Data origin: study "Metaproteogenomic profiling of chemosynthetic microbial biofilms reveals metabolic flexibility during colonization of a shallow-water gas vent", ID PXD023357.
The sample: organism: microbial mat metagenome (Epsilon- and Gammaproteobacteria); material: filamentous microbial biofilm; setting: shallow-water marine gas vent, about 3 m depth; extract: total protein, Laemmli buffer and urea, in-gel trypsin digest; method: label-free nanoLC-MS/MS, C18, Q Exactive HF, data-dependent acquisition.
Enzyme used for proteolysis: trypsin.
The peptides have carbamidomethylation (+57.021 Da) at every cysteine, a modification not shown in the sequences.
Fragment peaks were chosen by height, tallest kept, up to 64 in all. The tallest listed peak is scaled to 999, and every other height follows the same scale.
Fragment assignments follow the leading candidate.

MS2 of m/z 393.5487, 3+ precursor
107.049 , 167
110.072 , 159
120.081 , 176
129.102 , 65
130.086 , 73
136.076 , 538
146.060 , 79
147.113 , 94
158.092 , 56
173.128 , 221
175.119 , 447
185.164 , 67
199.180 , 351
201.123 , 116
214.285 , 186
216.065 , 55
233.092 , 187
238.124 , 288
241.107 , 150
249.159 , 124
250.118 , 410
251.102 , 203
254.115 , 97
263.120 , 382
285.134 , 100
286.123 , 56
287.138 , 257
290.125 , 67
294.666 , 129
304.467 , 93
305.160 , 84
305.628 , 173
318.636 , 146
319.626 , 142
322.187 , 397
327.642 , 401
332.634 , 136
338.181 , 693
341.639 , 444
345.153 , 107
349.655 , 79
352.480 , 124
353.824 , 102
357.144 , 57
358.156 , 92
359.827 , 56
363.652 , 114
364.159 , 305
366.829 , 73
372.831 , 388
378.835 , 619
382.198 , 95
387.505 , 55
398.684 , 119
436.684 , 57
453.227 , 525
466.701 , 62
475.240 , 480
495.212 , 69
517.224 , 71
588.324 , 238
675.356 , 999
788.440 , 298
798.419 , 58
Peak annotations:
| m/z | ion |
|---|---|
| 175.119 | y1 |
| 338.181 | y2 |
| 475.240 | y3 |
| 238.124 | y3 2+ |
| 588.324 | y4 |
| 294.666 | y4 2+ |
| 675.356 | y5 |
| 788.440 | y6 |
| 158.092 | y1-NH3 |
| 250.118 | a2 |
| 110.072 | imm(H) |
| 136.076 | imm(Y) |
Rank 1: NYLISIHYR
Posterior probability: 99%
Monoisotopic mass: 1177.6244 Da; Precursor mass error: -0.1 ppm; Measured neutral mass: 1177.624 Da